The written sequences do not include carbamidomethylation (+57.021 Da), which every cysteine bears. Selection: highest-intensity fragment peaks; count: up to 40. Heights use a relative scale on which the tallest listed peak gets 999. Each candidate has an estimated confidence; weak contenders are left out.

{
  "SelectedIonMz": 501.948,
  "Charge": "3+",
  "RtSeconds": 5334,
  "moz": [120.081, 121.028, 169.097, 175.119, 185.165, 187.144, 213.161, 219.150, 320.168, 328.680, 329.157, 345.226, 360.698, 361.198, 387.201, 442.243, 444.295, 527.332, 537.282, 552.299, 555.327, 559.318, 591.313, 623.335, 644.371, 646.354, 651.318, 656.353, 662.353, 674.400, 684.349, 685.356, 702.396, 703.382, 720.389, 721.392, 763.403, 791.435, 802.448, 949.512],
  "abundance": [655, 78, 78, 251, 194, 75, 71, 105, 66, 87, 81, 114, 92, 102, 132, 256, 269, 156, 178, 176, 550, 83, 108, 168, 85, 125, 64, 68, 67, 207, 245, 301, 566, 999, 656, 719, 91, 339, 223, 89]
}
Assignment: RGDLIFVGSDVGLR
Match probability: 99%
Modifications: none
Molecular formula: C66H110N20O20
Share of listed intensity explained: 52%
Backbone bonds with an ion: 10 of 13
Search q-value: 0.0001
Protein: Probable oxidoreductase (Rv0765c, I6WZD9)
Residues: 138-151
Taxon: Mycobacterium tuberculosis
Precursor neutral mass: 1502.822 Da
Peak assignments: y1 175.119; y3 345.226; y4 444.295; y5 559.318; y6 646.354; y7 703.382; y8 802.448; y9 949.512; b3 329.157; b4 442.243; b5 555.327; b6 702.396; b13-H2O++ 656.353; a5 527.332; a6 674.400; imm F 120.081
Likely interfering peptide: VTHAQFVPAMFVR, charge 3, m/z 501.60; its peaks: b5 537.282; y4 552.299; y5 623.335; b6 684.349; y6 720.389

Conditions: The analysed material came from Mycobacterium tuberculosis H37Rv. Digest: trypsin. Acquisition instrument: Orbitrap Eclipse.